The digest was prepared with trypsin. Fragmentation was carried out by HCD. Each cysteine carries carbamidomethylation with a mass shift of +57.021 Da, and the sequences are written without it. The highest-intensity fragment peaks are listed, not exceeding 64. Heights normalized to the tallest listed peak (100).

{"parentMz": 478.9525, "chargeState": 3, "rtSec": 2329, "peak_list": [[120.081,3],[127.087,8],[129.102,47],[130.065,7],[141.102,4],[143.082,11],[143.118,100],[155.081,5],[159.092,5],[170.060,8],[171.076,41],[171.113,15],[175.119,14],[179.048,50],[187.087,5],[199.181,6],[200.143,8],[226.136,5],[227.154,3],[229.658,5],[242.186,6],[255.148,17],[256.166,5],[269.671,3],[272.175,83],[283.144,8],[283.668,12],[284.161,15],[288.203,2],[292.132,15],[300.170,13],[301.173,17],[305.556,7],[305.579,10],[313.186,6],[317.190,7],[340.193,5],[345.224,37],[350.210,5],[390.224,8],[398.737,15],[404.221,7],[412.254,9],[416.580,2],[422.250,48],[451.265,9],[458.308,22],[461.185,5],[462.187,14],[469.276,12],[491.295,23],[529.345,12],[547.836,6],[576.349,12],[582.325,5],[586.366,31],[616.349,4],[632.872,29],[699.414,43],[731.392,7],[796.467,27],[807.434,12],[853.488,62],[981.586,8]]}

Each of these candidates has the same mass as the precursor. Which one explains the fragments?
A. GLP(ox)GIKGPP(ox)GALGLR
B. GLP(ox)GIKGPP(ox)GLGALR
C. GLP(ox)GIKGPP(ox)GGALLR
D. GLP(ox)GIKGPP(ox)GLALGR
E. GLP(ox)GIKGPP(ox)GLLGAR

Answer: A
b and y ions matched in the spectrum: 19 for A, 16 for B, 16 for C, 16 for D and 15 for E.

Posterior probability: 90%
Fragment matches: [(143.118, "a2"), (853.488, "y9"), (422.250, "y13+++"), (699.414, "y7"), (171.076, "internal-P(ox)G"), (345.224, "y3"), (586.366, "y6"), (632.872, "y13++"), (796.467, "y8"), (491.295, "y10++"), (458.308, "y4"), (398.737, "y8++"), (284.161, "b3"), (171.113, "b2"), (175.119, "y1"), (529.345, "y5"), (469.276, "internal-P(ox)GIKG"), (576.349, "y12++"), (143.082, "internal-P(ox)G-CO"), (412.254, "internal-P(ox)GIK"), (981.586, "y10"), (127.087, "internal-GP-CO"), (390.224, "y8-NH3++"), (242.186, "internal-IK"), (547.836, "y11++"), (256.166, "a3"), (155.081, "internal-GP"), (229.658, "y4++"), (350.210, "y7++"), (288.203, "y2")]